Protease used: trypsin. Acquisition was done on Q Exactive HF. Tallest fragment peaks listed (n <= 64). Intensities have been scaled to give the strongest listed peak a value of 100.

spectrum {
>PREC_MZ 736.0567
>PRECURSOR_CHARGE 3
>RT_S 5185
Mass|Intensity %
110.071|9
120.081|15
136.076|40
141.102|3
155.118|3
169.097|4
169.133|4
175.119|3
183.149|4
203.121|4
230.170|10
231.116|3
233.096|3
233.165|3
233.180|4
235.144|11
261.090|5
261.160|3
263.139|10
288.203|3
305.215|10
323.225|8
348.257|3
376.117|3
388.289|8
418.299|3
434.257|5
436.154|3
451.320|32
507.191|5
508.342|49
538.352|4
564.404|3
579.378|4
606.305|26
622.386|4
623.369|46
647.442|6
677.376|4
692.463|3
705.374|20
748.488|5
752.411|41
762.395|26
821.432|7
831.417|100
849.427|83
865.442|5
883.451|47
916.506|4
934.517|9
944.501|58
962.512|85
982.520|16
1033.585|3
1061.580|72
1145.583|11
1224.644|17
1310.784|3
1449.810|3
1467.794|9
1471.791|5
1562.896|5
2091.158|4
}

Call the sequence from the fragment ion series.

A neutral mass of 2205.148 Da follows from the precursor at m/z 736.0567 with charge 3+.

Beginning at water plus a proton (19.018), read the y ions from the C-terminus:
y1 451.320: +432.302 = K(+304.21)
y2 508.342: +57.022 = G
y3 623.369: +115.027 = D
y4 752.411: +129.042 = E
y5 883.451: +131.040 = M
y6 982.520: +99.069 = V
y7 1145.583: +163.063 = Y
Step from the last y ion to MH+: 1060.57 = a stretch that the mass alone does not identify

The b series is read from the N-terminus and starts from a proton (1.007):
b1 434.257: +433.250 = E with the terminal +304.21
b3 606.305: +172.048 = a gap consistent with D + G
b4 705.374: +99.069 = V
b5 762.395: +57.021 = G
b6 849.427: +87.032 = S
b7 962.512: +113.085 = L/I
b8 1061.580: +99.068 = V
b9 1224.644: +163.064 = Y

Together the steps give [TMTpro]-E<172.048>VGSLVYVMEDGK[TMTpro], with each open stretch written as its mass. L = Leu or Ile.

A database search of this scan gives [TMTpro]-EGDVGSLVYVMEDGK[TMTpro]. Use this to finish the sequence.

GD weighs 172.048, for the gap of 172.048.
The peptide's calculated mass is 2205.148 Da.

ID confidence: confident, 99%
Fragment annotation: 831.42 [b6-H2O], 962.51 [b7], 849.43 [b6], 1061.58 [b8], 944.50 [b7-H2O], 508.34 [y2], 883.45 [y5], 623.37 [y3], 752.41 [y4], 136.08 [imm. Y], 451.32 [y1], 762.40 [b5], 606.31 [b3], 705.37 [b4], 1224.64 [b9], 982.52 [y6], 1145.58 [y7], 235.14 [VY-CO internal], 305.22 [tag ion], 263.14 [VY internal], 934.52 [a7], 821.43 [a6], 434.26 [b1], 261.09 [ME internal], 865.44 [y5-H2O], 203.12 [VM-CO internal], 677.38 [a4], 1033.59 [a8], 233.10 [ME-CO internal], 376.12 [MED internal], 231.12 [VM internal]